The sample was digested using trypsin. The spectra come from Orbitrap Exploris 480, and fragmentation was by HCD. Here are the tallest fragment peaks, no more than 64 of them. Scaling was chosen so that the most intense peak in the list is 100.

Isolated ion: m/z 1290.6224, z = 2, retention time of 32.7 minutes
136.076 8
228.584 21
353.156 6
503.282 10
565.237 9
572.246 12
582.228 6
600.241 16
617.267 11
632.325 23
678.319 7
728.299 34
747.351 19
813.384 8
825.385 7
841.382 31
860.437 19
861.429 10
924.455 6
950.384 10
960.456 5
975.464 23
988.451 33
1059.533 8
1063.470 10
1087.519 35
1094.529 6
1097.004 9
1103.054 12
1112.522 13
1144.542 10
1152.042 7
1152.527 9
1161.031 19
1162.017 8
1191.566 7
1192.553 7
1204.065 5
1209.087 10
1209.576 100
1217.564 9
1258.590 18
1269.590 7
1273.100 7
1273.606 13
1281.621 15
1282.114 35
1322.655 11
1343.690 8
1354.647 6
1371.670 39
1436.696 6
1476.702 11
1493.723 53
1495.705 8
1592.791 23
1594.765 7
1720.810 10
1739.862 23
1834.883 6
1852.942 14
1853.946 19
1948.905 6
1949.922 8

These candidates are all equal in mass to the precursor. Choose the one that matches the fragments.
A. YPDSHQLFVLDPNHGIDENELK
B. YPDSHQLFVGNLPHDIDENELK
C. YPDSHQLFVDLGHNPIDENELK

Option B, YPDSHQLFVGNLPHDIDENELK. Compare the matched b and y ions: 20 for A, 28 for B and 20 for C.

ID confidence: 0.99
Peak identities:
  136.076 imm Y
  353.156 SHQ internal
  503.282 y4+
  565.237 PDSHQ internal
  572.246 a5+
  582.228 b5-H2O+
  600.241 b5+
  632.325 y5+
  678.319 PDSHQL internal
  728.299 b6+
  747.351 y6+
  813.384 a7+
  841.382 b7+
  860.437 y7+
  861.429 y15-H2O++
  960.456 a8+
  975.464 y8+
  988.451 b8+
  1059.533 y18++
  1087.519 b9+
  1103.054 y19++
  1112.522 y9+
  1144.542 b10+
  1161.031 b20++
  1191.566 y10-H2O+
  1192.553 y10-NH3+
  1209.087 y21++
  1209.576 y10+
  1217.564 b21++
  1258.590 b11+
  1281.621 precursor-H2O++
  1282.114 precursor-NH3++
  1322.655 y11+
  1354.647 b12-NH3+
  1371.670 b12+
  1436.696 y12+
  1476.702 y13-NH3+
  1493.723 y13+
  1592.791 y14+
  1720.810 b15+
  1739.862 y15+
  1852.942 y16+
  1853.946 y16+ iso1
  1948.905 b17+
  1949.922 b17+ iso1